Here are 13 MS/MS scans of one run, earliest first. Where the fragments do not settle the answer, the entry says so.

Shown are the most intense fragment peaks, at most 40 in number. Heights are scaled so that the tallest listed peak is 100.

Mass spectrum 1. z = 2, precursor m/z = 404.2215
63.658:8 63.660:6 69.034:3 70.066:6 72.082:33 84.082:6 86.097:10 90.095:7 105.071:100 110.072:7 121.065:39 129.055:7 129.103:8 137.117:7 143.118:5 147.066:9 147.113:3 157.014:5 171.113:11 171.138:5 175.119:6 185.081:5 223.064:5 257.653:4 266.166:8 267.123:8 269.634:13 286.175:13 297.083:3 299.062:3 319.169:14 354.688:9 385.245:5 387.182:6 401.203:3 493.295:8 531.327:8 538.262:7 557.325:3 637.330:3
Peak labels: 286.175 y2 +TR[Label:13C(6)15N(4)]; 401.203 y3 +D; 538.262 y4 +H; 269.634 y4 2+; 637.330 y5 +V; 319.169 y5 2+; 354.688 y6 2+ +A; 171.113 b2 +VA; 143.118 a2; 72.082 imm V; 110.072 imm H
Possible sequences:
- VAVHDTR[Label:13C(6)15N(4)]: high
Backbone bonds with an ion: 5 of 6; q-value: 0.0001; Protein match: Probable ATP-dependent RNA helicase DDX56 (Ddx56, Q9VRI0); Position in protein: 442-448; Protein's organism: Drosophila melanogaster; Measured neutral mass: 806.428 Da

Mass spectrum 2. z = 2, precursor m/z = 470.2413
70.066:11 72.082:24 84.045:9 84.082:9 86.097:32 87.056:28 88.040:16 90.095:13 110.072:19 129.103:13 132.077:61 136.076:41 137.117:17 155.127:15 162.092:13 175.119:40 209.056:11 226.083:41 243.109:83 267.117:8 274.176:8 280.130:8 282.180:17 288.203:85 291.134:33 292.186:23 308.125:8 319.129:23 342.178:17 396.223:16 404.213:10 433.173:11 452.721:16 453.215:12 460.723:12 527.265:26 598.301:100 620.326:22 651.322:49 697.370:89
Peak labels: 282.180 y2 +PR[Label:13C(6)15N(4)]; 396.223 y3 +N; 527.265 y4 +M; 598.301 y5 +A; 697.370 y6 +V; 243.109 b2 +NQ; 342.178 b3 +V; 226.083 b2-NH3; 87.056 a1; 70.066 imm P; 72.082 imm V; 84.045 imm Q-NH3
Possible sequences:
- NQVAMNPR[Label:13C(6)15N(4)]: high
Backbone bonds with an ion: 5 of 7; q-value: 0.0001; Measured neutral mass: 938.468 Da

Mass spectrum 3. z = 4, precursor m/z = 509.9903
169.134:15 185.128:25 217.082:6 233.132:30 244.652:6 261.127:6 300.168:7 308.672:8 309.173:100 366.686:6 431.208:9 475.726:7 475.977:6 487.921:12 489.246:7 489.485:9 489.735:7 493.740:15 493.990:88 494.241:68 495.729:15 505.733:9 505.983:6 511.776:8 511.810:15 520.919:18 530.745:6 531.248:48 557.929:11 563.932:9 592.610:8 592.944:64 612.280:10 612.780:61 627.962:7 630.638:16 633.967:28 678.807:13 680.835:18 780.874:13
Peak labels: 185.128 y1 +R[Label:13C(6)15N(4)]; 244.652 y3 2+ +R[Label:13C(6)15N(4)]H; 309.173 y4 2+ +E; 366.686 y5 2+ +D; 431.208 y6 2+ +E; 495.729 y7 2+ +E; 531.248 y8 2+ +A; 612.780 y9 2+ +Y; 680.835 y10 2+ +K[Label:13C(6)15N(2)]; 780.874 y12 2+ +AE; 520.919 y12 3+; 563.932 y13 3+ +E; 592.944 y14 3+ +S; 630.638 y15 3+ +L; 261.127 b2 +M[Oxidation]L; 300.168 y4-H2O 2+; 233.132 a2; 493.990 precursor-CH4SO 4+; 505.733 precursor-NH3 4+; 217.082 internal SE; 494.241 precursor-CH4SO 4+ isotope; 505.983 precursor-NH3 4+ isotope
Possible sequences:
- M[Oxidation]LSEAEK[Label:13C(6)15N(2)]YAEEDER[Label:13C(6)15N(4)]HR[Label:13C(6)15N(4)]: high
Backbone bonds with an ion: 13 of 15; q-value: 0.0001; Protein match: Heat shock protein 68 (Hsp68, O97125); Position in protein: 516-531; Protein's organism: Drosophila melanogaster; Measured neutral mass: 2035.932 Da

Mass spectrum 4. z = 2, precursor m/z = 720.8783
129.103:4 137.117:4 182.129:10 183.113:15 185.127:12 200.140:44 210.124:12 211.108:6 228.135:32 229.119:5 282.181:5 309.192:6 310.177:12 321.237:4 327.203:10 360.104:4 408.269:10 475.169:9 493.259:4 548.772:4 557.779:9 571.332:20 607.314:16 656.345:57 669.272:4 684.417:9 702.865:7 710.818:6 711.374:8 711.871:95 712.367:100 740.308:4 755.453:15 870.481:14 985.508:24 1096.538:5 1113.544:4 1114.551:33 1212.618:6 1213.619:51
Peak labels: 185.127 y1 +R[Label:13C(6)15N(4)]; 321.237 y2 +K[Label:13C(6)15N(2)]; 408.269 y3 +S; 571.332 y4 +Y; 684.417 y5 +I; 755.453 y6 +A; 870.481 y7 +D; 985.508 y8 +D; 493.259 y8 2+; 1114.551 y9 +E; 557.779 y9 2+; 1213.619 y10 +V; 607.314 y10 2+; 228.135 b2 +QV; 327.203 b3 +V; 1096.538 y9-H2O; 548.772 y9-H2O 2+; 210.124 b2-H2O; 211.108 b2-NH3; 309.192 b3-H2O; 310.177 b3-NH3; 669.272 b6-NH3; 740.308 b7-NH3; 200.140 a2; 711.871 precursor-H2O 2+; 712.367 precursor-NH3 2+; 229.119 internal VE; 360.104 internal EDD
Possible sequences:
- QVVEDDAIYSK[Label:13C(6)15N(2)]R[Label:13C(6)15N(4)]: high
Backbone bonds with an ion: 10 of 11; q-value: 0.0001; Protein match: Nuclear pore complex protein Nup50 (Nup50, Q7K0D8); Position in protein: 452-463; Protein's organism: Drosophila melanogaster; Measured neutral mass: 1439.742 Da

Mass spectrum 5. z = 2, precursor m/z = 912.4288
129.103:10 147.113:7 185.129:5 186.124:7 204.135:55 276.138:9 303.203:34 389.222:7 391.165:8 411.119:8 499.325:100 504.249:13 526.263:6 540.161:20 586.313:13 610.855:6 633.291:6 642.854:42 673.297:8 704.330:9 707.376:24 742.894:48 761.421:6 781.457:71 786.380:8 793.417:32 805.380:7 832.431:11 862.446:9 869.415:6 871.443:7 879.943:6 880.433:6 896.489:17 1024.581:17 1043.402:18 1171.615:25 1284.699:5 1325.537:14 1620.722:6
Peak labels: 147.113 y1 +K; 204.135 y2 +G; 303.203 y3 +V; 499.325 y5 +PV; 781.457 y8 +PGQ; 896.489 y9 +D; 1024.581 y10 +K; 1171.615 y11 +M[Oxidation]; 586.313 y11 2+; 1284.699 y12 +I; 642.854 y12 2+; 707.376 y13 2+ +E; 742.894 y14 2+ +A; 793.417 y15 2+ +T; 411.119 b4; 540.161 b5 +E; 1043.402 b9; 1325.537 b12 +PGQ; 1620.722 b15 +PVV; 129.103 y1-H2O; 186.124 y2-H2O; 610.855 y12-CH4SO 2+; 761.421 y15-CH4SO 2+; 880.433 precursor-CH4SO 2+; 276.138 internal M[Oxidation]K; 389.222 internal IM[Oxidation]K; 391.165 internal M[Oxidation]KD; 504.249 internal IM[Oxidation]KD
Possible sequences:
- SC[Trioxidation]TAEIM[Oxidation]KDPGQPVVGK: fairly high
Backbone bonds with an ion: 12 of 16; Protein match: Sphingosine-1-phosphate lyase (Sply, Q9V7Y2); Position in protein: 495-511; Protein's organism: Drosophila melanogaster; Measured neutral mass: 1822.843 Da

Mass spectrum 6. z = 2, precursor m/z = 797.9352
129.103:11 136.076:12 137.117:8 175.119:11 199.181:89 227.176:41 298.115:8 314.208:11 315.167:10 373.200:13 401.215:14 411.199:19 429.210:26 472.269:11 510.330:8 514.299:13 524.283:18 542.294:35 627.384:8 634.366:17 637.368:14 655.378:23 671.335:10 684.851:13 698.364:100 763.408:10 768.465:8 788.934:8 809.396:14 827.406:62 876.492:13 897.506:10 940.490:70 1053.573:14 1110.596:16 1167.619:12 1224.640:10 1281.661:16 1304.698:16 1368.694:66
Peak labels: 373.200 y3 +M[Oxidation]AK[Label:13C(6)15N(2)]; 472.269 y4 +V; 698.364 y6 +PE; 827.406 y7 +E; 940.490 y8 +I; 1053.573 y9 +L; 1110.596 y10 +G; 1167.619 y11 +G; 1224.640 y12 +G; 1281.661 y13 +G; 1368.694 y14 +S; 684.851 y14 2+; 227.176 b2 +II; 314.208 b3 +S; 542.294 b7; 655.378 b8 +L; 768.465 b9 +I; 897.506 b10 +E; 137.117 y1-H2O; 634.366 y6-CH4SO; 763.408 y7-CH4SO; 809.396 y7-H2O; 876.492 y8-CH4SO; 1304.698 y14-CH4SO; 524.283 b7-H2O; 637.368 b8-H2O; 199.181 a2; 514.299 a7; 627.384 a8; 788.934 precursor-H2O 2+; 315.167 internal ISGG
Possible sequences:
- IISGGGGLIEPEVM[Oxidation]AK[Label:13C(6)15N(2)]: high
Backbone bonds with an ion: 11 of 15; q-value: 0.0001; Protein match: 3-dehydrosphinganine reductase (Kdsr, Q9VBU5); Position in protein: 240-255; Protein's organism: Drosophila melanogaster; Measured neutral mass: 1593.856 Da

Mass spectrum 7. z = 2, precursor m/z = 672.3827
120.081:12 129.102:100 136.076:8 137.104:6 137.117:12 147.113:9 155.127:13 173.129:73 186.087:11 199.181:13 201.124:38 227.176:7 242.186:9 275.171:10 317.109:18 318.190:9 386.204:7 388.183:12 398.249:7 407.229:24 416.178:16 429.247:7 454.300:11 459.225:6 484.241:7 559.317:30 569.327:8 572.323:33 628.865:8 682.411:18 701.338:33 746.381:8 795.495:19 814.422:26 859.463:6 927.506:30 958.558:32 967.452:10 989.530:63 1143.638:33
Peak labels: 155.127 y1 +K[Label:13C(6)15N(2)]; 318.190 y2 +Y; 454.300 y3 +K[Label:13C(6)15N(2)]; 569.327 y4 +D; 682.411 y5 +L; 795.495 y6 +I; 398.249 y6 2+; 958.558 y7 +Y; 1143.638 y9 +GQ; 572.323 y9 2+; 628.865 y10 2+ +L; 201.124 b2 +SL; 386.204 b4 +GQ; 137.117 y1-H2O; 173.129 a2; 136.076 imm Y
Possible sequences:
- SLGQYILDK[Label:13C(6)15N(2)]YK[Label:13C(6)15N(2)]: high
Backbone bonds with an ion: 9 of 10; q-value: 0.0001; Protein match: Luciferin 4-monooxygenase (Dmel\CG6178, Q9VCC6); Position in protein: 26-36; Protein's organism: Drosophila melanogaster; Measured neutral mass: 1342.751 Da

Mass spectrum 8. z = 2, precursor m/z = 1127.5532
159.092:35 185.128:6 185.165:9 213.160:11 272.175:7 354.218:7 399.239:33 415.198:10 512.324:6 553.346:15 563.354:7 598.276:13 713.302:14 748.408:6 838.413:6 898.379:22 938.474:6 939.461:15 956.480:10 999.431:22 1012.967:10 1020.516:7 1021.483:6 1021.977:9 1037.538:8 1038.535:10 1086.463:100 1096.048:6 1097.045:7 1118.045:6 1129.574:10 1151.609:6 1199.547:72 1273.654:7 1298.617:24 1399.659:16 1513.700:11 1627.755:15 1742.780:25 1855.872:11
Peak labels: 598.276 y4; 713.302 y5 +D; 898.379 y7 +GQ; 999.431 y8 +T; 1086.463 y9 +S; 1199.547 y10 +I; 1298.617 y11 +V; 1399.659 y12 +T; 1513.700 y13 +N; 1627.755 y14 +N; 1742.780 y15 +D; 1855.872 y16 +L; 1021.483 y17 2+ +W; 213.160 b2 +LV; 399.239 b3 +W; 512.324 b4 +L; 956.480 b8; 1012.967 y17-NH3 2+; 838.413 b7-NH3; 938.474 b8-H2O; 939.461 b8-NH3; 1037.538 b9-H2O; 1038.535 b9-NH3; 1151.609 b10-NH3; 185.165 a2; 415.198 internal WLD; 159.092 imm W; 1021.977 y17 2+ isotope
Possible sequences:
- LVWLDNNTVISTGQDC[Nethylmaleimide]NTK[Label:13C(6)15N(2)]: high
Backbone bonds with an ion: 13 of 18; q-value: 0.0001; Measured neutral mass: 2253.092 Da

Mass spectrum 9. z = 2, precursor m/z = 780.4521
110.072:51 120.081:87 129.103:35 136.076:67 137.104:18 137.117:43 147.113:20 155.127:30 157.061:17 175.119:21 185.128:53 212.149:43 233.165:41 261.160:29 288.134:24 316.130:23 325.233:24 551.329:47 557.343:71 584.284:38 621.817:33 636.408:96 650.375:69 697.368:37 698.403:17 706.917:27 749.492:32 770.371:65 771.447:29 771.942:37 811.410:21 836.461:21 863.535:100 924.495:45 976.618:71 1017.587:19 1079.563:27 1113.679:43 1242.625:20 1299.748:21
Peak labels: 185.128 y1 +R[Label:13C(6)15N(4)]; 636.408 y5; 749.492 y6 +L; 863.535 y7 +N; 976.618 y8 +L; 1113.679 y9 +H; 557.343 y9 2+; 1299.748 y11 +GE; 650.375 y11 2+; 706.917 y12 2+ +L; 261.160 b2 +FL; 584.284 b5 +GEH; 697.368 b6 +L; 811.410 b7 +N; 924.495 b8 +L; 698.403 y12-NH3 2+; 233.165 a2; 771.447 precursor-H2O 2+; 771.942 precursor-NH3 2+; 110.072 imm H; 120.081 imm F
Possible sequences:
- FLGEHLNLPQLLR[Label:13C(6)15N(4)]: high
Backbone bonds with an ion: 8 of 12; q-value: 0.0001; Protein match: Guanine nucleotide-binding protein-like 1 (Ns4, Q9VIJ9); Position in protein: 418-430; Protein's organism: Drosophila melanogaster; Measured neutral mass: 1558.890 Da

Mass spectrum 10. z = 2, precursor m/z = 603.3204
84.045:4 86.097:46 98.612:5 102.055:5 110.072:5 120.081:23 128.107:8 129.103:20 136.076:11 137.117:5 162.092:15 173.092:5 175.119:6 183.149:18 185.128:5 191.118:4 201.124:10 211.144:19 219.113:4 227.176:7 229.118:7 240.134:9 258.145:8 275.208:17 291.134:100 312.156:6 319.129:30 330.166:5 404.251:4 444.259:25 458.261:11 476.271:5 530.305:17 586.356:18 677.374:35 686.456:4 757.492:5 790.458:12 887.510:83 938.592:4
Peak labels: 175.119 y1 +R; 530.305 y5; 677.374 y6 +F; 790.458 y7 +L; 887.510 y8 +P; 444.259 y8 2+; 319.129 b2 +[Delta:H(2)C(2)]-EY; 291.134 a2; 183.149 internal PL-CO; 191.118 internal FA-CO; 211.144 internal PL; 219.113 internal FA; 84.045 imm E-H2O; 86.097 imm L/I; 102.055 imm E; 120.081 imm F; 136.076 imm Y
Possible sequences:
- [Delta:H(2)C(2)]-EYPLFAAVNR: fairly high
Backbone bonds with an ion: 5 of 9; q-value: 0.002; Protein match: Dipeptidase B, isoform A (Dip-B, Q9VFQ9); Position in protein: 215-224; Protein's organism: Drosophila melanogaster; Measured neutral mass: 1204.626 Da

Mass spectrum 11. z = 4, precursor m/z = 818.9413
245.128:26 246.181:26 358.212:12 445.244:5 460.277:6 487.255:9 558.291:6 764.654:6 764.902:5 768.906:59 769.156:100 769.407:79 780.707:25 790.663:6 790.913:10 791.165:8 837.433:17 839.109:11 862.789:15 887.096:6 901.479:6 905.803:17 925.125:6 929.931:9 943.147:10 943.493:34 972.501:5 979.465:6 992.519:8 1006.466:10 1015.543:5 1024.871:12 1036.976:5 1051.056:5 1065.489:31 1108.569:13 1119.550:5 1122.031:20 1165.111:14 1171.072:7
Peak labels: 246.181 y2 +VK; 460.277 y4 +VD; 1006.466 y9; 1119.550 y10 +L; 837.433 y15 2+; 901.479 y16 2+ +K; 1015.543 y18 2+ +Q[Deamidated]V; 1051.056 y19 2+ +A; 1108.569 y20 2+ +D; 1165.111 y21 2+ +I; 839.109 y23 3+ +SV; 862.789 y24 3+ +A; 905.803 y25 3+ +E; 943.493 y26 3+ +L; 992.519 y27 3+ +F; 1024.871 y28 3+ +P; 768.906 y28 4+; 790.663 y29 4+ +S; 445.244 b4; 358.212 internal PFL; 487.255 internal PFLE; 558.291 internal PFLEA; 769.156 y28 4+ isotope; 769.407 y28 4+ 2nd isotope; 790.913 y29 4+ isotope; 791.165 y29 4+ 2nd isotope
Possible sequences:
- ISPFLEASVIDAQ[Deamidated]VKPTLDKLNTDTDVDVK: medium
- ISPFLEASVIDAQVKPTLDKLNTDTDVDVK as its M+1 isotope: very low
Protein match: Serine/threonine-protein phosphatase PP2A 65 kDa regulatory subunit (Pp2A-29B, P36179); Position in protein: 549-578; Protein's organism: Drosophila melanogaster; Measured neutral mass: 3271.736 Da

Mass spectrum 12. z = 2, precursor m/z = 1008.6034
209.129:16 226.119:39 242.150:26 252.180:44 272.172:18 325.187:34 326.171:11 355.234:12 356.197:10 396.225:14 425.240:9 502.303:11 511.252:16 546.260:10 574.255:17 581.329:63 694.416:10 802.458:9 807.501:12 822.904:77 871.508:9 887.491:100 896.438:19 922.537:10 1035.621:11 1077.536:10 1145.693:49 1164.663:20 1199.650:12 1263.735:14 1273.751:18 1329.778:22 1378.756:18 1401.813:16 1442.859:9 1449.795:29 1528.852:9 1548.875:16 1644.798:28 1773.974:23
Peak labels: 581.329 y5; 694.416 y6 +I; 807.501 y7 +L; 1145.693 y10 +PLQ; 1273.751 y11 +Q; 1401.813 y12 +Q; 355.234 b3 +ILQ; 502.303 b4 +F; 871.508 b7 +LQQ
Possible sequences:
- ILQFLQQPLQLIPLGER[Label:13C(6)15N(4)]: high
Backbone bonds with an ion: 8 of 16; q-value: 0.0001; Protein match: LD40680p (CG8185, Q7K4H1); Position in protein: 373-389; Protein's organism: Drosophila melanogaster; Measured neutral mass: 2015.192 Da

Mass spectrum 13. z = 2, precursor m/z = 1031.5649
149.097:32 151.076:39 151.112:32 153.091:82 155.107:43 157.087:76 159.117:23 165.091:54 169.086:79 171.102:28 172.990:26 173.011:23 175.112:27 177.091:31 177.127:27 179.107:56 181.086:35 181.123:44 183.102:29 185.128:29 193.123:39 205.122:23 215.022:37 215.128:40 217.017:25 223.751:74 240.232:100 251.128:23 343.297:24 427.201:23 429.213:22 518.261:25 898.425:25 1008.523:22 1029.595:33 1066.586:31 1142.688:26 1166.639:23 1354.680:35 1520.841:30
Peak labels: 1029.595 y11; 1142.688 y12 +I; 1520.841 y16; 427.201 b3 +VVC[Nethylmaleimide]
Possible sequences:
- VVC[Nethylmaleimide]LGSSFIALEAAAGLVSK as its M+2 isotope: low
Measured neutral mass: 2061.115 Da (M+2 peak)

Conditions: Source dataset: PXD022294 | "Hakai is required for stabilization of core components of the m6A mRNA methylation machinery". Organism(s): Drosophila melanogaster. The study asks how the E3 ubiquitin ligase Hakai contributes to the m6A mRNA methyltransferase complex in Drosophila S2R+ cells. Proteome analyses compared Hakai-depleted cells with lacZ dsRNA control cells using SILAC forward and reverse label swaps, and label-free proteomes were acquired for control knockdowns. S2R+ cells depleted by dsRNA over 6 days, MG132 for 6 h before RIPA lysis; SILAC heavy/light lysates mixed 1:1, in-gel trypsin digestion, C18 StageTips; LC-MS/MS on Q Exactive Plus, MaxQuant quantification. Peptides were generated by digestion with trypsin. Spectra from Q Exactive Plus, fragmentation method HCD.